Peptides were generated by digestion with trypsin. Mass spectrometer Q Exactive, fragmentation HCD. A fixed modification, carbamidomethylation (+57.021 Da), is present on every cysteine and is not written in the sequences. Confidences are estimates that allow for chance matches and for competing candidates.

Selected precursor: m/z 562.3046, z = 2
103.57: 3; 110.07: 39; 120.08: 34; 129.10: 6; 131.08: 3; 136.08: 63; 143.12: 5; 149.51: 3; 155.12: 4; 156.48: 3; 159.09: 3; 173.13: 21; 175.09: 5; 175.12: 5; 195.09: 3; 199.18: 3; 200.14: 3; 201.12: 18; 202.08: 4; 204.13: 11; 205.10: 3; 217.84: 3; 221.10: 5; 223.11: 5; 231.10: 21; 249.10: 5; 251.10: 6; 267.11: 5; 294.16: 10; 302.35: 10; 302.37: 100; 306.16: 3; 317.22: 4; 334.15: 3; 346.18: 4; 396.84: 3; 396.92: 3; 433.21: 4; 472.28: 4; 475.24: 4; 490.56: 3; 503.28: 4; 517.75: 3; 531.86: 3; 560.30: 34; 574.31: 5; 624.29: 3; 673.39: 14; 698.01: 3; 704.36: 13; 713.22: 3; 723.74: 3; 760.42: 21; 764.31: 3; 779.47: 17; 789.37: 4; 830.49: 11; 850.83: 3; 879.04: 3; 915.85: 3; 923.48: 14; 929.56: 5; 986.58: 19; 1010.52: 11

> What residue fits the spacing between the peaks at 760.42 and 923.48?
With a residue mass of 163.06, tyrosine (Y) matches the gap of 163.06.

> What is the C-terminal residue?
Lysine, written K.

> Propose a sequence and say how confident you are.
  LSYSIGADLGK	almost certain

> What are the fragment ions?
136.08 (imm Y), 560.30 (y6), 173.13 (a2), 760.42 (y8), 201.12 (b2), 673.39 (y7), 923.48 (y9), 1010.52 (y10), 204.13 (y2), 129.10 (y1-H2O), 317.22 (y3), 433.21 (b4-H2O), 789.37 (b8-H2O), 503.28 (y5), 346.18 (b3-H2O)

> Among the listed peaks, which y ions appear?
y2, y3, y5, y6, y7, y8, y9 and y10.

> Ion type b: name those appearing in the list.
b2.

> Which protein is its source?
Outer membrane protein MIP (mip, Q70YI1), residues 34 to 44; it is shared, with other genes numbering 4.

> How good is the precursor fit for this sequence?
The error is +2.3 ppm, given a calculated m/z of 562.3033.